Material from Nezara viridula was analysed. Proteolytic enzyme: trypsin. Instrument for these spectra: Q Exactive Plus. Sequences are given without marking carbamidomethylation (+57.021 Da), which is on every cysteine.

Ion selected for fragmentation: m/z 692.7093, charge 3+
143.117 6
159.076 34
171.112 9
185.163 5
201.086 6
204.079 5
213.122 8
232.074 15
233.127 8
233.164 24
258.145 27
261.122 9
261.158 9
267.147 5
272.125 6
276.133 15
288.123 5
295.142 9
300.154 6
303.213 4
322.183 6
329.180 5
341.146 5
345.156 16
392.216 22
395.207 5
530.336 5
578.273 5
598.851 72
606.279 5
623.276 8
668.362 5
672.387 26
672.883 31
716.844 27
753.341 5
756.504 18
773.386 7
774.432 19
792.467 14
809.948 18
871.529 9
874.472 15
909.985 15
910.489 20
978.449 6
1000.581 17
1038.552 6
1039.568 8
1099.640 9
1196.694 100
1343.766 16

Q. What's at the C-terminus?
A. It is lysine (K).

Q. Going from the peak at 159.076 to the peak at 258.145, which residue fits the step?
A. Between the peaks lies a gap of 99.069, matching valine (V), for which the residue mass is 99.068.

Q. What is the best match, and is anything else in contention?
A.
- SAVAEAGFFPVEDLLNLRK 99%

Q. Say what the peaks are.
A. 1196.694 = y10; 598.851 = y10^2; 159.076 = b2; 672.883 = y11^2+i; 258.145 = b3; 672.387 = y11^2; 910.489 = y16^2+i; 774.432 = y13^2; 756.504 = y6; 809.948 = y14^2; 1000.581 = y8; 1343.766 = y11; 909.985 = y16^2; 874.472 = y15^2; 276.133 = int AGF; 295.142 = int FF; 871.529 = y7; 1099.640 = y9; 171.112 = int AV; 1038.552 = p^2; 201.086 = int AE; 272.125 = int AEA; 143.117 = int AV-CO; 300.154 = int VAE; 267.147 = int FF-CO; 530.336 = y4; 329.180 = b4; 303.213 = y2

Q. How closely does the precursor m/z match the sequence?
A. Error in ppm: +0.4 (calculated m/z 692.7090).

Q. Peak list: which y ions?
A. y2, y4, y6, y7, y8, y9, y10, y11, y13, y14, y15 and y16.

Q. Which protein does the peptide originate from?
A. transketolase (NEZAVI_LOCUS4462, A0A9P0EC84), residues 80 to 98.